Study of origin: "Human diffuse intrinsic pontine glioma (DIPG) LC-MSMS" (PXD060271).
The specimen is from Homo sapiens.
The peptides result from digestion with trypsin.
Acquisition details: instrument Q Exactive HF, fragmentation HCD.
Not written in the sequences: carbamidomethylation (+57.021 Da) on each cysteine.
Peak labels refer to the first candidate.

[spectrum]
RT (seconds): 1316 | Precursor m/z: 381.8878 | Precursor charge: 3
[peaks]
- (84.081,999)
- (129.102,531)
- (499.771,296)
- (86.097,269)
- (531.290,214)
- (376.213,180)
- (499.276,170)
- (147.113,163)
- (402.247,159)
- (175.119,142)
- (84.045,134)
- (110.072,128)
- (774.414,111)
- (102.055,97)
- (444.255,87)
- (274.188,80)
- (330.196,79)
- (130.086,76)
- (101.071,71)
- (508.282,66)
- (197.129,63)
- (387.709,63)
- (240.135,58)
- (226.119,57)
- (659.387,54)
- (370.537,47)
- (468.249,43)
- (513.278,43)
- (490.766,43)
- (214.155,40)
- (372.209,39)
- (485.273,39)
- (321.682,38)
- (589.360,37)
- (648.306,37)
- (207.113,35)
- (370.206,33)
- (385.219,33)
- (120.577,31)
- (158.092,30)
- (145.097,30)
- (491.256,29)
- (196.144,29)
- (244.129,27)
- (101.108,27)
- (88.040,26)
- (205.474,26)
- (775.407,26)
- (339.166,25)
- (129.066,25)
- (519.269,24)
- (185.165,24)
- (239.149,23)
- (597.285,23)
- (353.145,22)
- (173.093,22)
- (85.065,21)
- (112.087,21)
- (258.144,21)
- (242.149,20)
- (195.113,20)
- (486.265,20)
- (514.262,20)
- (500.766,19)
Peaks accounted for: 175.119 = y(1), 274.188 = y(2), 402.247 = y(3), 531.290 = y(4), 659.387 = y(5), 330.196 = y(5)^2, 774.414 = y(6), 387.709 = y(6)^2, 444.255 = y(7)^2, 508.282 = y(8)^2, 485.273 = b(4), 158.092 = y(1)-NH3, 385.219 = y(3)-NH3, 513.278 = y(4)-H2O, 514.262 = y(4)-NH3, 321.682 = y(5)-NH3^2, 499.276 = y(8)-H2O^2, 499.771 = y(8)-NH3^2, 239.149 = b(2)-H2O, 240.135 = b(2)-NH3, 468.249 = b(4)-NH3, 101.108 = a(1), 376.213 = prec-NH3^3, 214.155 = internal QL-CO, 242.149 = internal QL, 244.129 = internal DK, 258.144 = internal KE, 84.045 = immonium E-H2O, 84.081 = immonium K-NH3, 86.097 = immonium L/I, 88.040 = immonium D, 101.071 = immonium Q, 102.055 = immonium E, 112.087 = immonium R-NH3
Top hit: KQLDKEQVR, probability 0.99
Molecular formula: C48H86N16O16; Theoretical neutral mass: 1142.6408 Da; Precursor mass error: +0.7 ppm; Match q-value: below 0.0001; Source protein: Ribosomal L1 domain-containing protein 1 (RSL1D1, O76021); Protein positions: 29-37; Taxon: Homo sapiens